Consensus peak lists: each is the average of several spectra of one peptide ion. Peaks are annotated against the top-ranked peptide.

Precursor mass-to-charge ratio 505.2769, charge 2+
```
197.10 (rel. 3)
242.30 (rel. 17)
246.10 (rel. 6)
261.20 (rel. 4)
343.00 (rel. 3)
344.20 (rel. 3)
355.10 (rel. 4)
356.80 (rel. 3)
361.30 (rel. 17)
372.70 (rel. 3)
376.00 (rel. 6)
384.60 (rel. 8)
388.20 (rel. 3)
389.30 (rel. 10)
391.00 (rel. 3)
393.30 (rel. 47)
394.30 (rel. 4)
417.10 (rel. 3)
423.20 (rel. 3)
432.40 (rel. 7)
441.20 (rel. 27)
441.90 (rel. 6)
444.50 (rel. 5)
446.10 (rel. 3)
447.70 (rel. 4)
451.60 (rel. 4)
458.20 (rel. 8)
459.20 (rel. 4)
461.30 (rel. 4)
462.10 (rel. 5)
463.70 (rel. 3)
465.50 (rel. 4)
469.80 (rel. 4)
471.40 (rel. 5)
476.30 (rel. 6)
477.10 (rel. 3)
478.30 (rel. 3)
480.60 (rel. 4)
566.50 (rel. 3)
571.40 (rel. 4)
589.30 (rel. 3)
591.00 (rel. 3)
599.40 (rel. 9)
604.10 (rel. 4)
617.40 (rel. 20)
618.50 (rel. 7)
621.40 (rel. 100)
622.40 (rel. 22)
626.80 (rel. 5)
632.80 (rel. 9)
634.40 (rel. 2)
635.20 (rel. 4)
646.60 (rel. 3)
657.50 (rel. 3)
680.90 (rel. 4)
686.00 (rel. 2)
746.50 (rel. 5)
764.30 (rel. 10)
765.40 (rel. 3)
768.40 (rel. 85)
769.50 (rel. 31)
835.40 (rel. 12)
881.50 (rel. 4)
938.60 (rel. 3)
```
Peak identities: 242.30 [b_3], 246.10 [y_2], 361.30 [a_4], 384.60 [y_6++], 389.30 [b_4], 393.30 [y_3], 394.30 [y_3 iso1], 441.20 [y_7++], 599.40 [b_6-H2O], 617.40 [b_6], 618.50 [b_6 iso1], 621.40 [y_5], 622.40 [y_5 iso1], 746.50 [b_7-H2O], 764.30 [b_7], 765.40 [b_7 iso1], 768.40 [y_6], 769.50 [y_6 iso1], 835.40 [b_8], 881.50 [y_7], 938.60 [y_8]
Top candidate: AGLFDIFAR
Estimated confidence: 0.99
Competing matches: n/a
Organism: Schizosaccharomyces pombe

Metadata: Species sampled: Schizosaccharomyces pombe. Fragment ions were generated by CID. Fragments were measured at unit resolution, so match them within 0.5 m/z.